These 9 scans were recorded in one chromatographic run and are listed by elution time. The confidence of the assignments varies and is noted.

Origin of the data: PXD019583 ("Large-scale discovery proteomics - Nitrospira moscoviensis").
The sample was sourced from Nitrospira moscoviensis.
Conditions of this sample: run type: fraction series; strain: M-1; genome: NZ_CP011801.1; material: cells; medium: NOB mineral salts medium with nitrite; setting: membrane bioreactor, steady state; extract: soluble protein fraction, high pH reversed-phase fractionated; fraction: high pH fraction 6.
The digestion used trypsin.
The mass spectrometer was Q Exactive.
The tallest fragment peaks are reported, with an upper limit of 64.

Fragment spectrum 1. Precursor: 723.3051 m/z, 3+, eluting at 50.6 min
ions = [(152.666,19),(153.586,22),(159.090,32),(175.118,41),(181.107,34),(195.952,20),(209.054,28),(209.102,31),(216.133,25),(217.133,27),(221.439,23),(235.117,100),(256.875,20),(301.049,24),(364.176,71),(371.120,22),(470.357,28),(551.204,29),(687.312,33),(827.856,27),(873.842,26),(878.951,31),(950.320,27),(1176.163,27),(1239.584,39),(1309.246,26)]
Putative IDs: no peptide assigned

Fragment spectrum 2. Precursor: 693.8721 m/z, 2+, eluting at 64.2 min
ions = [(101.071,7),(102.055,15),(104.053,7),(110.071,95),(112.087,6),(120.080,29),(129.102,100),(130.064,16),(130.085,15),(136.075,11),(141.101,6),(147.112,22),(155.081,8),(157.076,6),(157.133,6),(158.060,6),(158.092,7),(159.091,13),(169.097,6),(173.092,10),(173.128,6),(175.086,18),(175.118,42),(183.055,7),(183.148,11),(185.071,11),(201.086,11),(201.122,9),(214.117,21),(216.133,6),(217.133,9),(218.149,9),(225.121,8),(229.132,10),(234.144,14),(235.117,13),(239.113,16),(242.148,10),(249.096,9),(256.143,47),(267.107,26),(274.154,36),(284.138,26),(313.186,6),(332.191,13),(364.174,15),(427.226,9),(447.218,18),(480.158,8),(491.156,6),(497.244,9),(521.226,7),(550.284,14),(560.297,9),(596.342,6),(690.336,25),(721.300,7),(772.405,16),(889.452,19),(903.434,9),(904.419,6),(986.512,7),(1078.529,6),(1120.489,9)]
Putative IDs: unassigned

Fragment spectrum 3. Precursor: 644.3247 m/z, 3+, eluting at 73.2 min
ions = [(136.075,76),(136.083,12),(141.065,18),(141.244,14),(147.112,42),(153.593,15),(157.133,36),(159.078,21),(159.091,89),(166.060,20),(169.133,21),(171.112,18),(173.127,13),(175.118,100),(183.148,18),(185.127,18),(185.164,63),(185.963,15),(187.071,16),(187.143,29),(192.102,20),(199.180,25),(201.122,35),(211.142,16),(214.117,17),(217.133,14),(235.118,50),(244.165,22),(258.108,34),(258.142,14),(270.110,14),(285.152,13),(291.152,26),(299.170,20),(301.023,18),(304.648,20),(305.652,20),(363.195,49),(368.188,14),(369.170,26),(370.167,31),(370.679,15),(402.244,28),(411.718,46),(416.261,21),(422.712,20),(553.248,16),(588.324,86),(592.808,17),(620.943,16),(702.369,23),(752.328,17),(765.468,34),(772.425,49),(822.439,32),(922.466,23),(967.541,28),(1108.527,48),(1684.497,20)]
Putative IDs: unknown

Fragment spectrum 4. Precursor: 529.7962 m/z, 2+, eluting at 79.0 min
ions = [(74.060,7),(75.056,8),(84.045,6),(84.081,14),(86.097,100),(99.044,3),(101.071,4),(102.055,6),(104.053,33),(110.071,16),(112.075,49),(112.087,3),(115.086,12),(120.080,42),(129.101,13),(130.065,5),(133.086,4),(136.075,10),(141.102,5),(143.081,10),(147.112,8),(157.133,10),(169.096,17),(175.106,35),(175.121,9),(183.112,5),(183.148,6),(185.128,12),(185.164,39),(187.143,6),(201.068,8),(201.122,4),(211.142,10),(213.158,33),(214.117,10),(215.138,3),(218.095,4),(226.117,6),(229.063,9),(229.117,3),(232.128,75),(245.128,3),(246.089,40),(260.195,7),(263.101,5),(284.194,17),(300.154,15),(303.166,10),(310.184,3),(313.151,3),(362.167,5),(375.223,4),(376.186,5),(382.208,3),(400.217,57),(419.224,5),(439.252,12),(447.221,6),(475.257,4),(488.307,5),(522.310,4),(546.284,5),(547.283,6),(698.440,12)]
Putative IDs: not identified

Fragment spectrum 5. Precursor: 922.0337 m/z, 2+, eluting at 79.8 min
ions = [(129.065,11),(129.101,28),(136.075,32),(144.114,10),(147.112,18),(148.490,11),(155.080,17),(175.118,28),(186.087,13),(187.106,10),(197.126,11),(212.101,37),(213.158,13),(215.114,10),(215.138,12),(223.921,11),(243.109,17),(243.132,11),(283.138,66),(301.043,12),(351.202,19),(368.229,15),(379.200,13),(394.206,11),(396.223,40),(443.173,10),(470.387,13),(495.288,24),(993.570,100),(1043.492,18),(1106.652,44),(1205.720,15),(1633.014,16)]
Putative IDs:
1. EIPNALVLPPQAIVSGPK | 0.90
Precursor error: -4.7 ppm
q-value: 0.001
Peak annotations: 129.101 is y1-H2O; 147.112 is y1; 215.138 is a2; 243.132 is b2; 283.138 is int PNA; 394.206 is int PPQA; 396.223 is int IPNA; 495.288 is int PNALV; 993.570 is y10; 1106.652 is y11; 1205.720 is y12

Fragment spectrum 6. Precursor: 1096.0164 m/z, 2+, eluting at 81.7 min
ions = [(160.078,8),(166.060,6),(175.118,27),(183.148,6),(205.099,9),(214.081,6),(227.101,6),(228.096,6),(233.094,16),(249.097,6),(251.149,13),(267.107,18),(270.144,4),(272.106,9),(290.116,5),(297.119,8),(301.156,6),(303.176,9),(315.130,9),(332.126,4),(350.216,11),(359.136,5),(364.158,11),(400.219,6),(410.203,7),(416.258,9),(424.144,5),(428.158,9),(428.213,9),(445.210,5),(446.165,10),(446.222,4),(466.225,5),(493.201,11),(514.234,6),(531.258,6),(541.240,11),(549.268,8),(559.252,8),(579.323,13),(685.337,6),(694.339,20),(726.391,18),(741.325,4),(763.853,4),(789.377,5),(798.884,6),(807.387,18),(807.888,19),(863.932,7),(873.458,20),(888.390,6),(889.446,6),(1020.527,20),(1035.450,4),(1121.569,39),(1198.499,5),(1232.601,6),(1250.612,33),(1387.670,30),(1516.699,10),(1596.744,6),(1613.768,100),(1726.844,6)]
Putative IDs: not identified
A peptide near this m/z would explain some peaks: MTGSSLPEHETFFFYLQR (2+), giving 175.118 is y1; 233.094 is b2; 290.116 is b3; 303.176 is y2; 579.323 is y4; 726.391 is y5; 873.458 is y6; 1020.527 is y7; 1250.612 is y9; 1387.670 is y10; 1613.768 is y12

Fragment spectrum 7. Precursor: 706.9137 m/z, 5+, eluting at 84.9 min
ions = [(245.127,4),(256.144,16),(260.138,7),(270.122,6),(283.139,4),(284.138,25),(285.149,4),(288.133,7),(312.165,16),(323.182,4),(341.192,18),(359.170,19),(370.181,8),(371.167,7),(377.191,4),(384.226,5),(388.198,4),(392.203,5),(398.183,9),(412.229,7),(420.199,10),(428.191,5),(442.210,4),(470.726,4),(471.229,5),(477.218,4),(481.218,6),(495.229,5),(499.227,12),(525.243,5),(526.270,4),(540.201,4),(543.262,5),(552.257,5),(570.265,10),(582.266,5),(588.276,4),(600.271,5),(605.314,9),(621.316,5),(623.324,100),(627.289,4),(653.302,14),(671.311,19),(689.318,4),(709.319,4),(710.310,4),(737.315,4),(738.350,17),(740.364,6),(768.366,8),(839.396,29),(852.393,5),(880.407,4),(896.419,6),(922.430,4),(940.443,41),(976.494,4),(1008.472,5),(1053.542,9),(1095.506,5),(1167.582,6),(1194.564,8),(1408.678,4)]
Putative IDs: not identified

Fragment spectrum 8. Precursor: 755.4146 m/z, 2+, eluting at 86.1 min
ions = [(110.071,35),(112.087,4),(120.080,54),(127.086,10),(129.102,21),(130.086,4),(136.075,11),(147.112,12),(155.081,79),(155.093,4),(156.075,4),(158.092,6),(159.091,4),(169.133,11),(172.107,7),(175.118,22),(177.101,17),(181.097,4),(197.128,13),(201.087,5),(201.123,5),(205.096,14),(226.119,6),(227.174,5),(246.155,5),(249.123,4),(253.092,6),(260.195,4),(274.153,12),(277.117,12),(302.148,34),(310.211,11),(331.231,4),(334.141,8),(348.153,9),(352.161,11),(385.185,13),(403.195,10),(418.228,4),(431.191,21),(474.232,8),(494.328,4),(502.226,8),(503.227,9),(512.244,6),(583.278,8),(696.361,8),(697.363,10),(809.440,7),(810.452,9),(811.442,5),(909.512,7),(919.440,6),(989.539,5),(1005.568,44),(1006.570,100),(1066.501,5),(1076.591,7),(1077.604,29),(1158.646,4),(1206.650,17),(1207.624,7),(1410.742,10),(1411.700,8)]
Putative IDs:
1. VDHPDILEFIALK | 0.75
Peak annotations: 110.071 is immonium H; 120.080 is immonium F; 129.102 is y1-H2O; 130.086 is y1-NH3; 147.112 is y1; 260.195 is y2; 331.231 is y3; 352.161 is b3; 697.363 is y12-NH3 2+; 919.440 is b8; 1066.501 is b9; 1158.646 is y10; 1410.742 is y12

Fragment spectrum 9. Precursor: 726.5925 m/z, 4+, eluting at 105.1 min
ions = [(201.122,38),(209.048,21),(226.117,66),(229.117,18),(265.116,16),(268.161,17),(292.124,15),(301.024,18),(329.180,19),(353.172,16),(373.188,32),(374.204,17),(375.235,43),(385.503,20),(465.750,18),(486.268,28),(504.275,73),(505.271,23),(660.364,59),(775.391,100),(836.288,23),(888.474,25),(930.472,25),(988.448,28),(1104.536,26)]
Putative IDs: no peptide assigned